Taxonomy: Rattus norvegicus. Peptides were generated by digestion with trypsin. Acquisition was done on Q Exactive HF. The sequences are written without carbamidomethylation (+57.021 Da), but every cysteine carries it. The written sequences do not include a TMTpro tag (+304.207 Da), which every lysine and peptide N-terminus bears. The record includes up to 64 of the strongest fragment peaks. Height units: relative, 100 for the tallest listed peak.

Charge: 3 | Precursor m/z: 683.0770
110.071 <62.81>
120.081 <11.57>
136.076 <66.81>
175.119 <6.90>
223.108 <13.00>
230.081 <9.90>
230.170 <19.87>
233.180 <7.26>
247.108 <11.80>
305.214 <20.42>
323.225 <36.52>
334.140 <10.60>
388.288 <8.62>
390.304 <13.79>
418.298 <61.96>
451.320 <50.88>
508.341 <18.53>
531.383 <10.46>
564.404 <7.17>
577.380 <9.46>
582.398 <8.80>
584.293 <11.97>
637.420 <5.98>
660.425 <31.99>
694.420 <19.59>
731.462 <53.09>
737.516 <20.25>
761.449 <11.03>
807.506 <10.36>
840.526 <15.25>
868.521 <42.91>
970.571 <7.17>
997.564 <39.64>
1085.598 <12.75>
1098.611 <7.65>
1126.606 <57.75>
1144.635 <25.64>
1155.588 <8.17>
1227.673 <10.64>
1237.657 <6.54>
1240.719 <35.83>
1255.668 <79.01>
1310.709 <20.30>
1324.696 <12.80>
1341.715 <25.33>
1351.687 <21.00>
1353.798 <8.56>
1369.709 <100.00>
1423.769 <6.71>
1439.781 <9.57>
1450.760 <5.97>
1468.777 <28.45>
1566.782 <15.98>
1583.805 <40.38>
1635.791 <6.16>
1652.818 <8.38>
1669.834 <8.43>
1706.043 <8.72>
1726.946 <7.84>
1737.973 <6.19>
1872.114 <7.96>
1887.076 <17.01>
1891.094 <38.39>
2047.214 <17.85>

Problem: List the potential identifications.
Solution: KPQYDIWGK, 99%

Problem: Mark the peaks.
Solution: immonium Y = 136.076 | cleaved tag = 305.214 | y1 = 451.320 | y2 = 508.341 | y3 = 694.420 | b1 = 737.516 | y4 = 807.506 | y6 = 1085.598 | b5 = 1240.719 | y8 = 1310.709 | b6 = 1353.798 | prec = 2047.214

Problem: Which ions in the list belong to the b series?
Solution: b1, b5 and b6.

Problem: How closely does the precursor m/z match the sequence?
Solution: Error in ppm: +0.4 (calculated m/z 683.0767).

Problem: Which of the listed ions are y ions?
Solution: y1, y2, y3, y4, y6 and y8.

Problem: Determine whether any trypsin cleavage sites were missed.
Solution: Count: 0.